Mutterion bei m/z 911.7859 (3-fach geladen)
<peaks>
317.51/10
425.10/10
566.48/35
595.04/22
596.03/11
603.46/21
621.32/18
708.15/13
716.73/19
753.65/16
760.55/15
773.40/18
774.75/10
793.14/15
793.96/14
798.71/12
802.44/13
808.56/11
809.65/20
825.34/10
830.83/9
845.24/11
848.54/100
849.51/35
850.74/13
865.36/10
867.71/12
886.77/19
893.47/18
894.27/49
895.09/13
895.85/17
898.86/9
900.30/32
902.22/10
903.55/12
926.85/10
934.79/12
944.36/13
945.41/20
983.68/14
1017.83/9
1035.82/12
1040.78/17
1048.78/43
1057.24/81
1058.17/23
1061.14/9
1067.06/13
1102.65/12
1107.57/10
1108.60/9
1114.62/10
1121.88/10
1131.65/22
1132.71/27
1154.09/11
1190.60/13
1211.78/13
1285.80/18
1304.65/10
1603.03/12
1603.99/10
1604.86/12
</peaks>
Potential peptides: {"ELYNTPNLDELENGPWPSFVTGLK": "fairly high"}
Formula: C125H185N29O40
Theoretical neutral mass: 2732.3334 Da
Error: +0.9 ppm
Intensity explained: 36%
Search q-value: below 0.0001
Stretches of unproven order: E1-N4, P6-L8, D9-N13, P15-W16, P17-S18, F19-K24
Annotated peaks:
<peaks>
317.51/10 [unassigned]
425.10/10 [unassigned]
566.48/35 [y10++]
595.04/22 [y11++]
596.03/11 [unassigned]
603.46/21 [unassigned]
621.32/18 [b5+]
708.15/13 [unassigned]
716.73/19 [y13++ or b12++]
753.65/16 [unassigned]
760.55/15 [unassigned]
773.40/18 [b13++ or y14++]
774.75/10 [unassigned]
793.14/15 [b14-H2O++]
793.96/14 [unassigned]
798.71/12 [unassigned]
802.44/13 [unassigned]
808.56/11 [unassigned]
809.65/20 [unassigned]
825.34/10 [unassigned]
830.83/9 [unassigned]
845.24/11 [unassigned]
848.54/100 [y8+]
849.51/35 [y8+ 13C]
850.74/13 [unassigned]
865.36/10 [unassigned]
867.71/12 [unassigned]
886.77/19 [unassigned]
893.47/18 [unassigned]
894.27/49 [unassigned]
895.09/13 [unassigned]
895.85/17 [unassigned]
898.86/9 [unassigned]
900.30/32 [unassigned]
902.22/10 [unassigned]
903.55/12 [unassigned]
926.85/10 [unassigned]
934.79/12 [unassigned]
944.36/13 [unassigned]
945.41/20 [b8+]
983.68/14 [unassigned]
1017.83/9 [unassigned]
1035.82/12 [b18++]
1040.78/17 [unassigned]
1048.78/43 [unassigned]
1057.24/81 [y19++]
1058.17/23 [unassigned]
1061.14/9 [unassigned]
1067.06/13 [unassigned]
1102.65/12 [unassigned]
1107.57/10 [y20++]
1108.60/9 [unassigned]
1114.62/10 [y10-NH3+]
1121.88/10 [unassigned]
1131.65/22 [y10+]
1132.71/27 [unassigned]
1154.09/11 [unassigned]
1190.60/13 [unassigned]
1211.78/13 [unassigned]
1285.80/18 [unassigned]
1304.65/10 [unassigned]
1603.03/12 [unassigned]
1603.99/10 [unassigned]
1604.86/12 [unassigned]
</peaks>

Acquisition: The study's record names Bathymodiolus thermophilus and Bathymodiolus azoricus. The sample: material: gill tissue. Proteins were cut into peptides with trypsin. Low-resolution MS/MS; allow 0.5 m/z on fragment masses.